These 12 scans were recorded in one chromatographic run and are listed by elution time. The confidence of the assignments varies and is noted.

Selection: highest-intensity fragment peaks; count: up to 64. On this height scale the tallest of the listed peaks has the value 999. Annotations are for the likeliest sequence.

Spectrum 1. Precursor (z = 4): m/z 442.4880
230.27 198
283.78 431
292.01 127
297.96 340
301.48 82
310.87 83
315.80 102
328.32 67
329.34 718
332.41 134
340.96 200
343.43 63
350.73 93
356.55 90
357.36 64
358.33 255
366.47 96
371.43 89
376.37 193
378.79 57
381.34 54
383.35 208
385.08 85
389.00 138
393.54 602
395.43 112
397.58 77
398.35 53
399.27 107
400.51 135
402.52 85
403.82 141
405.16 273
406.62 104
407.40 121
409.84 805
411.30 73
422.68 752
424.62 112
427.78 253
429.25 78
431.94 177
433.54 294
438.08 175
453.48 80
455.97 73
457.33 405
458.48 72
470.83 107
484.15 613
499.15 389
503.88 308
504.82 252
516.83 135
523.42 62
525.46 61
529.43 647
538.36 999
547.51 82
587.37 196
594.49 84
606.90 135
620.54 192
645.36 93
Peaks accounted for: 457.33 [b2], 297.96 [b3^2], 503.88 [y6^2], 358.33 [b1], 587.37 [y7^2], 376.37 [y1], 620.54 [y3], 332.41 [b4-98^2], 594.49 [b3], 453.48 [y5^2], 458.48 [b2 13C], 523.42 [y2], 525.46 [b7-98^2], 381.34 [b4^2]
Assignment: [TMT6plex]-QVHS[Phospho]TERPFK[TMT6plex]
Confidence in the match: 85%
Could also be: [TMT6plex]-QVHST[Phospho]ERPFK[TMT6plex] (confidence 10%)
Formula: C70[13C]8H126N19[15N]2O23P | Matched intensity: 18%

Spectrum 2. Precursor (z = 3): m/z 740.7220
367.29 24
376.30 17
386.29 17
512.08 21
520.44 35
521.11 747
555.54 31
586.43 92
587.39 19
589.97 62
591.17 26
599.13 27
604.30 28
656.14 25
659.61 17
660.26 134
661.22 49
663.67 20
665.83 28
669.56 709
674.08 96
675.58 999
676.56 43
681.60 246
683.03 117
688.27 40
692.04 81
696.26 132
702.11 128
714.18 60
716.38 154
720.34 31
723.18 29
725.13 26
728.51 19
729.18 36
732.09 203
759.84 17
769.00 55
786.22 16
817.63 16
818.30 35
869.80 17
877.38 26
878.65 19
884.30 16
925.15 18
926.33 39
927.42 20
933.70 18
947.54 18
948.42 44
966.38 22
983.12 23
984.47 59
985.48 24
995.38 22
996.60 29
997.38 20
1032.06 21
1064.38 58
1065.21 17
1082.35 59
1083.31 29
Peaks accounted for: 521.11 [y5^2], 732.09 [y9^2], 660.26 [b4-98], 683.03 [y9-98^2], 586.43 [y3], 769.00 [b10-98^2], 661.22 [b4-98 13C], 926.33 [b6], 555.54 [y6-98^2], 604.30 [y6^2], 599.13 [y7-98^2], 367.29 [b1], 995.38 [b7-18], 927.42 [b6 13C], 587.39 [y3 13C]
Assignment: [TMT6plex]-HSHS[Phospho]PASS[Phospho]PK[TMT6plex]PLK[TMT6plex]
Confidence in the match: 85%
Could also be: [TMT6plex]-HS[Phospho]HSPASS[Phospho]PK[TMT6plex]PLK[TMT6plex] (confidence 5%)
Formula: C84[13C]12H159N22[15N]3O30P2 | Matched intensity: 30%

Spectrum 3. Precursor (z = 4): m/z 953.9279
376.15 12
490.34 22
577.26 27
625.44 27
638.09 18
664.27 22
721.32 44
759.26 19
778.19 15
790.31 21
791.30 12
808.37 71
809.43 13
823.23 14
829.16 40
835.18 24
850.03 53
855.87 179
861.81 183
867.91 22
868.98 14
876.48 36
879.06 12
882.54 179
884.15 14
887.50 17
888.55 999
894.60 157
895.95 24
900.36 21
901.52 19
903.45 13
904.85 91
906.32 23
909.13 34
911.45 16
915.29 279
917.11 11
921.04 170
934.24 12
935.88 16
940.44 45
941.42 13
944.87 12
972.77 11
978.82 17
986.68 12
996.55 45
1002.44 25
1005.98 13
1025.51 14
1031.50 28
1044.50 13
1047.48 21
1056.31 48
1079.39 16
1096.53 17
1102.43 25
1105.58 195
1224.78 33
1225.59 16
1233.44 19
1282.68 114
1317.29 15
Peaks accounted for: 888.55 [y27-98^3], 1105.58 [b21^2], 1282.68 [b25^2], 808.37 [y6], 721.32 [y5], 577.26 [y3], 625.44 [y11^2], 664.27 [y4], 490.34 [y2], 790.31 [y6-18], 809.43 [y6 13C], 791.30 [y6-18 13C]
Assignment: [TMT6plex]-AGSSASS[Phospho]PPSASSS[Phospho]PHPSAAVPAADPADSASGSSNK[TMT6plex]
Confidence in the match: 25%
Could also be: [TMT6plex]-AGSSAS[Phospho]SPPSASSS[Phospho]PHPSAAVPAADPADSASGSSNK[TMT6plex] (confidence 5%); [TMT6plex]-AGS[Phospho]SASSPPSASSS[Phospho]PHPSAAVPAADPADSASGSSNK[TMT6plex] (confidence 5%); [TMT6plex]-AGSS[Phospho]ASSPPSASSS[Phospho]PHPSAAVPAADPADSASGSSNK[TMT6plex] (confidence 5%)

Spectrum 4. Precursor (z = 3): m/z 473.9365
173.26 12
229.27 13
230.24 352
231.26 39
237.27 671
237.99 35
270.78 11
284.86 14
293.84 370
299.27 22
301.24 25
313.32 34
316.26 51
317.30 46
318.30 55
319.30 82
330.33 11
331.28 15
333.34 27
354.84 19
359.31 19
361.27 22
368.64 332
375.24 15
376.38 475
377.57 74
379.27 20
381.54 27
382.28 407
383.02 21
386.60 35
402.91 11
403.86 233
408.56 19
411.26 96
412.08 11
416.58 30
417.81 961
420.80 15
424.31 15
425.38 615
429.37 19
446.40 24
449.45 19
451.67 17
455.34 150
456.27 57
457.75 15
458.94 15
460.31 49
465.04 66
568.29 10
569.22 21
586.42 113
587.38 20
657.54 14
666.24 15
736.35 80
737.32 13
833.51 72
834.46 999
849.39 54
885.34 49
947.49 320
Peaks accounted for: 834.46 [b6], 417.81 [b6^2], 237.27 [y2^2], 425.38 [b7-98^2], 376.38 [y1], 382.28 [b5^2], 293.84 [y3^2], 368.64 [b6-98^2], 947.49 [b7], 455.34 [y2-18], 586.42 [y3], 736.35 [b6-98], 377.57 [y1 13C], 849.39 [b7-98], 333.34 [b5-98^2], 569.22 [b3], 587.38 [y3 13C], 737.32 [b6-98 13C]
Assignment: [TMT6plex]-TAS[Phospho]PPALPK[TMT6plex]
Confidence in the match: 90%
Could also be: [TMT6plex]-T[Phospho]ASPPALPK[TMT6plex] (confidence 10%)
Formula: C56[13C]8H109N12[15N]2O19P | Matched intensity: 75%

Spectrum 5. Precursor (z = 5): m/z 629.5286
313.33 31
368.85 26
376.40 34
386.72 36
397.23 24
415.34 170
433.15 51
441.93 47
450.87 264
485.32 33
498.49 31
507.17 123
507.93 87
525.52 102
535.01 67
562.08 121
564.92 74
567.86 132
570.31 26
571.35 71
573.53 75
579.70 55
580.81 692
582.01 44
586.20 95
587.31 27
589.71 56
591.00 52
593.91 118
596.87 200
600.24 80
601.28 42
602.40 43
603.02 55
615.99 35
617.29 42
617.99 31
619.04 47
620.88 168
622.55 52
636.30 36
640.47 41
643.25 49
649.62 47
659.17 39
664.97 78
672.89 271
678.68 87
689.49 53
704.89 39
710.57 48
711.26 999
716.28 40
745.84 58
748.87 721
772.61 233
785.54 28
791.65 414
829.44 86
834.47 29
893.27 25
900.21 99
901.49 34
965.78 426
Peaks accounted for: 711.26 [y15^3], 748.87 [y16^3], 791.65 [y18^3], 672.89 [y14^3], 450.87 [b8^2], 772.61 [y17^3], 415.34 [b7^2 or y2-18], 507.17 [b9^2], 562.08 [y3], 900.21 [b8], 586.20 [b4], 829.44 [b7], 433.15 [y2], 643.25 [b5], 659.17 [y4], 485.32 [b3], 587.31 [b4 13C]
Assignment: [TMT6plex]-GPTTGEGALDLSDVHSPPK[TMT6plex]S[Phospho]PEGK[TMT6plex]
Confidence in the match: 50%
Could also be: [TMT6plex]-GPTTGEGALDLSDVHS[Phospho]PPK[TMT6plex]SPEGK[TMT6plex] (confidence 45%)

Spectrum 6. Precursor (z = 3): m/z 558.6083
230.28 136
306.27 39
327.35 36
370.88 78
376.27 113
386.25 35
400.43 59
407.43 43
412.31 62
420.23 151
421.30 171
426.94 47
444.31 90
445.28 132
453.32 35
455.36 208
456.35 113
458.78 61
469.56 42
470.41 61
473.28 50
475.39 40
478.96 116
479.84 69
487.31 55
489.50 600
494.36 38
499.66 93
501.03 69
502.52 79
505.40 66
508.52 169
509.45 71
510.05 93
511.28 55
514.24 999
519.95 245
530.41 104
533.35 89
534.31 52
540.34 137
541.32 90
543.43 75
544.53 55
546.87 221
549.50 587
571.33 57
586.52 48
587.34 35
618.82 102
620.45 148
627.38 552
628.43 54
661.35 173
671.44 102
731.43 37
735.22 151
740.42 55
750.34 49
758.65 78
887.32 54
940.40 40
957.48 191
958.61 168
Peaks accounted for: 421.30 [b6-98^2], 420.23 [y3], 735.22 [y6], 620.45 [y5], 478.96 [b7-98^2], 618.82 [b9-18^2], 671.44 [b4], 533.35 [y4], 543.43 [b3], 470.41 [b6^2], 458.78 [y7^2], 571.33 [b8^2], 740.42 [b5-18], 750.34 [b11^2], 306.27 [y2], 453.32 [y8-98^2]
Assignment: [TMT6plex]-ILSQST[Phospho]DSLNMR
Confidence in the match: 50%
Could also be: [TMT6plex]-ILSQS[Phospho]TDSLNMR (confidence 35%)

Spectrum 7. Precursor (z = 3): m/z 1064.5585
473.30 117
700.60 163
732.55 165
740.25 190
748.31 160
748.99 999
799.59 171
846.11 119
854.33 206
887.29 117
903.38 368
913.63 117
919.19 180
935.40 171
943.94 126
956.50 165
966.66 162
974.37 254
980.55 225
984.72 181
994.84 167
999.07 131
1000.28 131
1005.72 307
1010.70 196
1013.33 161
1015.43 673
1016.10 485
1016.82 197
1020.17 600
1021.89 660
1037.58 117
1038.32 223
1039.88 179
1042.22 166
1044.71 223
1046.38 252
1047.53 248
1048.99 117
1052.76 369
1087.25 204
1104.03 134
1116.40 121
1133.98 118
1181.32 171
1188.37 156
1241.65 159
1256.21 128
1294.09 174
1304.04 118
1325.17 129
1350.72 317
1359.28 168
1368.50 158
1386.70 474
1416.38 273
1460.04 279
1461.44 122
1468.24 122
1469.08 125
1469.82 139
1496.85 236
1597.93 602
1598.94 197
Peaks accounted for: 748.99 [b12-98^2], 1597.93 [y12], 1386.70 [y10], 1052.76 [b17^2], 903.38 [b14^2], 974.37 [y6], 854.33 [b14-98^2], 1598.94 [y12 13C], 799.59 [y12^2], 732.55 [y4], 956.50 [y6-18], 1104.03 [y18-98^2], 887.29 [b6]
Assignment: [TMT6plex]-ETSQVILRPSSS[Phospho]PNPTTIQNENLK[TMT6plex]
Confidence in the match: 65%
Could also be: [TMT6plex]-ETSQVILRPSS[Phospho]SPNPTTIQNENLK[TMT6plex] (confidence 15%); [TMT6plex]-ETSQVILRPS[Phospho]SSPNPTTIQNENLK[TMT6plex] (confidence 5%)

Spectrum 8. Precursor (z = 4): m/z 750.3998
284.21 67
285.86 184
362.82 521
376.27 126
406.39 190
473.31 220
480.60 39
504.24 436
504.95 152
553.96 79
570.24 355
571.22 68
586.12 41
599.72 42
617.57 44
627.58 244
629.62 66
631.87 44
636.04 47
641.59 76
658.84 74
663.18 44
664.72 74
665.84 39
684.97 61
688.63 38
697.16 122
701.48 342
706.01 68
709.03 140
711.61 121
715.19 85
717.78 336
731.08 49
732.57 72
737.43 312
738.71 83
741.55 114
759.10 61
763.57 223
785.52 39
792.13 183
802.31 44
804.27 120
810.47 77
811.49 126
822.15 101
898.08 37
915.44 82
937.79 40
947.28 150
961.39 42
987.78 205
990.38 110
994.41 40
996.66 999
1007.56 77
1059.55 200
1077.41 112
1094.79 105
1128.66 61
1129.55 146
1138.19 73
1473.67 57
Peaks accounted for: 996.66 [b17^2], 362.82 [y5^2], 504.24 [y8^2], 570.24 [y3], 737.43 [b12^2], 627.58 [y4], 763.57 [y13^2], 473.31 [y2], 1059.55 [b8-18], 406.39 [y6^2], 285.86 [y3^2], 792.13 [y14^2], 947.28 [b16^2 or b17-98^2], 1129.55 [b20-18^2 or b20-17^2], 709.03 [b11^2], 376.27 [y1], 811.49 [y6], 1077.41 [b8], 990.38 [b7], 1094.79 [b19^2], 715.19 [y12^2], 553.96 [y9^2], 1007.56 [y8], 571.22 [y3 13C], 706.01 [y12-18^2], 1473.67 [b12], 961.39 [y17^2], 785.52 [b14-98^2], 688.63 [b12-98^2], 898.08 [b16-98^2]
Assignment: [TMT6plex]-NLS[Phospho]PTPASPNQGPPPQVPVSPGPPK[TMT6plex]
Confidence in the match: 70%
Could also be: [TMT6plex]-NLSPT[Phospho]PASPNQGPPPQVPVSPGPPK[TMT6plex] (confidence 25%)

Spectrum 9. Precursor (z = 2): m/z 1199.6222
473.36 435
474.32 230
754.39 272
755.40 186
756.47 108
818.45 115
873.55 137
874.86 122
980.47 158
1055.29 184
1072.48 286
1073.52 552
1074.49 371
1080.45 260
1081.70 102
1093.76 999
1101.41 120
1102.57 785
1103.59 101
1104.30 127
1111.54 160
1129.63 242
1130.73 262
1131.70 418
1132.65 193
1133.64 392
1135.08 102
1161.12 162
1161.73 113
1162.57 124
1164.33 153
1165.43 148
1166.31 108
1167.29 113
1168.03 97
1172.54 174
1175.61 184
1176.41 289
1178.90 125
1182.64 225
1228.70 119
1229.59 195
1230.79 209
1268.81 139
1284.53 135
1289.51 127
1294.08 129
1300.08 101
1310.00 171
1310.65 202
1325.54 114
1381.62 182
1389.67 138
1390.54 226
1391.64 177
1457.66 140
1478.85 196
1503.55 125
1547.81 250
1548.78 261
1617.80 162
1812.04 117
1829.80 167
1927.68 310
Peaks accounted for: 473.36 [y2 or a3], 1131.70 [y8], 1072.48 [b10-98], 754.39 [y5], 1130.73 [y9-98], 1132.65 [y8 13C], 1228.70 [y9]
Assignment: [TMT6plex]-ALSSGGSITS[Phospho]PPLS[Phospho]PALPK[TMT6plex]
Confidence in the match: 40%
Could also be: [TMT6plex]-ALSSGGSIT[Phospho]SPPLS[Phospho]PALPK[TMT6plex] (confidence 15%); [TMT6plex]-ALSS[Phospho]GGSITSPPLS[Phospho]PALPK[TMT6plex] (confidence 10%); [TMT6plex]-ALSSGGS[Phospho]ITSPPLS[Phospho]PALPK[TMT6plex] (confidence 10%)

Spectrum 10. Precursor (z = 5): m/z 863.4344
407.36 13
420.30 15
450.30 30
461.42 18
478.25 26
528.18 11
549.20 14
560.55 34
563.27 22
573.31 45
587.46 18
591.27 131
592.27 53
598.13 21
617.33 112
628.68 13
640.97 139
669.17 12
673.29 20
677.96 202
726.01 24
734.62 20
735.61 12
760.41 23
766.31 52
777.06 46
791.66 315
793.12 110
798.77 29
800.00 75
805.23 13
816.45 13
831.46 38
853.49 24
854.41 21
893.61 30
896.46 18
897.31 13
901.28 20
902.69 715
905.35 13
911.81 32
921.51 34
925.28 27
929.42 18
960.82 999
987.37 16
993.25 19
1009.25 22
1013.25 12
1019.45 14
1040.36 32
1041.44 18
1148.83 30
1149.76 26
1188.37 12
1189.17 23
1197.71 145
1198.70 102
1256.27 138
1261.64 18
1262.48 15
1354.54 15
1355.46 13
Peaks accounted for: 960.82 [b15^2], 902.69 [y17^2], 791.66 [b11^2], 677.96 [y12^2], 1197.71 [y23^2], 777.06 [y14^2], 921.51 [b5-98], 911.81 [b15-98^2], 925.28 [b14^2], 853.49 [y17-98^2]
Assignment: [TMT6plex]-K[TMT6plex]PPGT[Phospho]PPPSALPLGAPPPDALPPGPTPEDS[Phospho]PSLETGSR
Confidence in the match: 60%
Could also be: [TMT6plex]-K[TMT6plex]PPGT[Phospho]PPPSALPLGAPPPDALPPGPTPEDSPS[Phospho]LETGSR (confidence 15%); [TMT6plex]-K[TMT6plex]PPGTPPPS[Phospho]ALPLGAPPPDALPPGPTPEDS[Phospho]PSLETGSR (confidence 5%)

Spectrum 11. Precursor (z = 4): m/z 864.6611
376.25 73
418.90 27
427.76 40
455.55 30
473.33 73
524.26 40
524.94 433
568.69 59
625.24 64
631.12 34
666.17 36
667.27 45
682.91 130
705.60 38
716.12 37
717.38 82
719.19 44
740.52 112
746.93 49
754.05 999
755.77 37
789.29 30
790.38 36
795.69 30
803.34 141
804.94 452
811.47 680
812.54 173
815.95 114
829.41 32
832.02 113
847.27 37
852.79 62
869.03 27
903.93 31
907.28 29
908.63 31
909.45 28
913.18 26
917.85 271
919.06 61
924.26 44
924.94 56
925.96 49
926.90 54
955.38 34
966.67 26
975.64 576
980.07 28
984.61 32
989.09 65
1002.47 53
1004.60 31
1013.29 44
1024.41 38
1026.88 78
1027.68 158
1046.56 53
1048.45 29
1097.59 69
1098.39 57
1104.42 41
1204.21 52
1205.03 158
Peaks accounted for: 754.05 [y11^2], 811.47 [y12^2], 975.64 [b15^2], 804.94 [b12^2], 524.94 [y7^2], 917.85 [b14^2], 1027.68 [b25^3], 803.34 [b5-18], 682.91 [b10^2], 740.52 [b11^2], 717.38 [y4], 473.33 [y2], 376.25 [y1], 1046.56 [y16^2], 1204.21 [b20-98^2], 1048.45 [y7], 869.03 [b14-98^2]
Assignment: [TMT6plex]-VGHMS[Phospho]SVELDDELLDPDMDPPHPFPK[TMT6plex]
Confidence in the match: 50%
Could also be: [TMT6plex]-VGHMSS[Phospho]VELDDELLDPDMDPPHPFPK[TMT6plex] (confidence 45%)

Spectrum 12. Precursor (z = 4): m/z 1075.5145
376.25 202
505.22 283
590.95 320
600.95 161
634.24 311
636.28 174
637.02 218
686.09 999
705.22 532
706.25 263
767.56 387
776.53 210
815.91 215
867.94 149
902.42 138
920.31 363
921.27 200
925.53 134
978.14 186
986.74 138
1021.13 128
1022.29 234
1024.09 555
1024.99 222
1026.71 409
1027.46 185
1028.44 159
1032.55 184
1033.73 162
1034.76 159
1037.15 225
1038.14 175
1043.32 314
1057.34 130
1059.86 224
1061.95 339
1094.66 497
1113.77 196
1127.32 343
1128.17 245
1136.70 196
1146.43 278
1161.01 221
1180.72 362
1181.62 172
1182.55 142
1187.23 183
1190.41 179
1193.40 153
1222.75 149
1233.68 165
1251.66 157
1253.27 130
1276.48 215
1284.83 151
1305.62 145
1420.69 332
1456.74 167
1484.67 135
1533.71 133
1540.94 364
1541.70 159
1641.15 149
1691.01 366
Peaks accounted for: 686.09 [b9^2], 1024.09 [b15-98^2], 705.22 [y4], 767.56 [b10^2], 1540.94 [b24^2], 920.31 [y7], 634.24 [y3], 505.22 [y2], 706.25 [y4 13C], 776.53 [y5], 376.25 [y1], 921.27 [y7 13C], 636.28 [b8^2], 600.95 [b7^2], 902.42 [y7-18], 1533.71 [b10]
Assignment: [TMT6plex]-K[TMT6plex]NVLSSLAVYAEDS[Phospho]EPES[Phospho]DGEAGIEAVGSAAEEK[TMT6plex]
Confidence in the match: 60%
Could also be: [TMT6plex]-K[TMT6plex]NVLSSLAVYAEDS[Phospho]EPESDGEAGIEAVGS[Phospho]AAEEK[TMT6plex] (confidence 20%); [TMT6plex]-K[TMT6plex]NVLSSLAVYAEDSEPES[Phospho]DGEAGIEAVGS[Phospho]AAEEK[TMT6plex] (confidence 5%)

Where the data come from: The biological source of the sample is Homo sapiens. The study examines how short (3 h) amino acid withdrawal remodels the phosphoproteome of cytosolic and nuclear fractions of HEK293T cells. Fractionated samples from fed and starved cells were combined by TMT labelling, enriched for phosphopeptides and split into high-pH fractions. Conditions of this sample: strain: HEK293T; material: cells; extract: phosphopeptide enrichment (Fe-NTA); fraction: 6. Cleaved with trypsin. Spectra from Orbitrap Fusion Lumos, fragmentation method CID. Fragment m/z values are accurate only to about 0.5.